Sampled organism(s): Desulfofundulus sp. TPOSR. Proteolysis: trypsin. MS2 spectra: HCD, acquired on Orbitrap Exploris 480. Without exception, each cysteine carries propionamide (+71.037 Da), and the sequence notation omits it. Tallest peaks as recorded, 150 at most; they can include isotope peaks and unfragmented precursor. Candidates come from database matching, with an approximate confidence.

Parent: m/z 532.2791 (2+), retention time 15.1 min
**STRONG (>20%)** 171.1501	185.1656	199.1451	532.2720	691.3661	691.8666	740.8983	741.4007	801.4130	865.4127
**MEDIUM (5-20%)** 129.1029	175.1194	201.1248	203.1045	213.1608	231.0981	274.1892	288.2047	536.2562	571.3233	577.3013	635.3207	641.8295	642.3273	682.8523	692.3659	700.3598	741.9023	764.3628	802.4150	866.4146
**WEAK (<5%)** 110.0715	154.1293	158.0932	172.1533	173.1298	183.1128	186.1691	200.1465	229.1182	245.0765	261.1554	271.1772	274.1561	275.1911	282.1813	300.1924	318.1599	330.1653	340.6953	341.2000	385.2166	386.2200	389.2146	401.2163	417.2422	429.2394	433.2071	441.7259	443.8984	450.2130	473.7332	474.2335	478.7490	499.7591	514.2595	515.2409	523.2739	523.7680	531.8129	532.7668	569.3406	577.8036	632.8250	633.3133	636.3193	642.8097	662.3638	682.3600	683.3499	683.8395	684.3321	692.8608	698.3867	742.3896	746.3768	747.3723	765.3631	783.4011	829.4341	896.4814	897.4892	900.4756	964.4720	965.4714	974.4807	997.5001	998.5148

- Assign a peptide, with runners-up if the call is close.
  #1 VVTEVM[Oxidation]DVR | firm

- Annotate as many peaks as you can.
  175.1194 y1
274.1892 y2
389.2146 y3
536.2562 y4
635.3207 y5
318.1599 y5²⁺
764.3628 y6
865.4127 y7
433.2071 y7²⁺
964.4720 y8
199.1451 b2
300.1924 b3
429.2394 b4
158.0932 y1-NH3
571.3233 y5-CH4SO
700.3598 y6-CH4SO
801.4130 y7-CH4SO
900.4756 y8-CH4SO
473.7332 y8-H2O²⁺
282.1813 b3-H2O
171.1501 a2
523.2739 parent-H2O²⁺
523.7680 parent-NH3²⁺
173.1298 int. VT-CO
183.1128 int. VT-H2O
201.1248 int. VT
203.1045 int. TE-CO
229.1182 int. EV
231.0981 int. TE
330.1653 int. VTE
172.1533 a2+i
200.1465 b2+i
275.1911 y2+i
474.2335 y8-H2O²⁺+i
636.3193 y5+i
765.3631 y6+i
802.4150 y7-CH4SO+i
866.4146 y7+i
965.4714 y8+i

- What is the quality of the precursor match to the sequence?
  Referenced to the computed m/z of 532.2762, the error is +5.4 ppm.